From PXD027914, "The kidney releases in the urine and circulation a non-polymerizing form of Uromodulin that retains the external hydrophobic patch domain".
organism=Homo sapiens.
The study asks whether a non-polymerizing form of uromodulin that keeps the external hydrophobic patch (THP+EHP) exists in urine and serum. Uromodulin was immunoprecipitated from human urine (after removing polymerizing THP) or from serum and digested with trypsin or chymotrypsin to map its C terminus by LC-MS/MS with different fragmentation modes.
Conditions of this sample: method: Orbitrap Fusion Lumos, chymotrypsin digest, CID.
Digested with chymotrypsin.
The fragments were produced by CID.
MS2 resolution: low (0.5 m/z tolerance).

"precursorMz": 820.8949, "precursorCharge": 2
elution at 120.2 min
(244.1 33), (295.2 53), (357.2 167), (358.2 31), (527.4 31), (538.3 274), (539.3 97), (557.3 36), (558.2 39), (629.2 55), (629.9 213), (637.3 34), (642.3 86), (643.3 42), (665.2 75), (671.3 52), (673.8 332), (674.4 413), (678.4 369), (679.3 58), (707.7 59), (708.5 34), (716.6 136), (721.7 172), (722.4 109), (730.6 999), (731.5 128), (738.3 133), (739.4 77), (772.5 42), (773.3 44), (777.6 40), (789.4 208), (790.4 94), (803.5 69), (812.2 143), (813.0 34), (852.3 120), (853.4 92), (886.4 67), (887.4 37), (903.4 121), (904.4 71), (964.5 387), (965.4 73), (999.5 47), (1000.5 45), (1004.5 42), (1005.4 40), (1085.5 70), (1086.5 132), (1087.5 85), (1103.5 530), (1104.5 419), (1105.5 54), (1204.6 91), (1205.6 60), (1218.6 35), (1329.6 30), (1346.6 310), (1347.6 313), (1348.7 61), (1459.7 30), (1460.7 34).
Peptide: LADINDFNTVNEIY
Posterior probability: 99%
Matched intensity: 45% | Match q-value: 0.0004 | Protein: 2-iminobutanoate/2-iminopropanoate deaminase (RIDA, P52758) | Position in protein: 83-96
Identified fragments:
1103.5,b10
1104.5,b10 isotope
1347.6,b12 isotope
1346.6,b12
538.3,y4
789.4,b7
812.2,precursor-H2O^2
738.3,y6
1086.5,b10-NH3
903.4,b8
852.3,y7
539.3,y4 isotope
790.4,b7 isotope
642.3,b6
1087.5,b10-NH3 isotope
739.4,y6 isotope
904.4,b8 isotope
1085.5,b10-H2O
886.4,b8-NH3
295.2,y2
999.5,y8
1004.5,b9
643.3,b6 isotope
772.5,b7-NH3
887.4,b8-NH3 isotope
1460.7,b13 isotope
637.3,y5
527.4,b5
1329.6,b12-NH3
1459.7,b13